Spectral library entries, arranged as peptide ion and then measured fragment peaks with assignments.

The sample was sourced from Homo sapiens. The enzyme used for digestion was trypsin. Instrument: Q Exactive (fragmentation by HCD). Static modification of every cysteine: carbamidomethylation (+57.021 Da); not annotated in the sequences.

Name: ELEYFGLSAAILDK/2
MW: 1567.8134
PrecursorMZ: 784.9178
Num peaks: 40
110.072 24
120.082 41 imm(F)
129.103 14 y1-H2O
136.077 84 imm(Y)
147.114 14 y1
159.094 14
175.121 9
197.130 23
199.110 9
215.141 48 a2
225.125 22 b2-H2O
227.104 9
243.136 32 b2
254.152 12
262.142 13 y2
293.116 15 internal EY
326.173 12
343.199 9 internal LSAA
354.169 24 b3-H2O
372.175 29 b3
375.229 23 y3
488.312 8 y4
559.342 12 y5
588.313 10
630.382 10 y6
695.319 9
717.423 34 y7
741.396 14
757.703 11
790.432 8
808.407 8
830.499 11 y8
847.439 25
887.527 100 y9
940.990 14
955.462 9
974.493 8
1034.592 59 y10
1197.656 37 y11
1326.696 14 y12
Estimated probability: 99%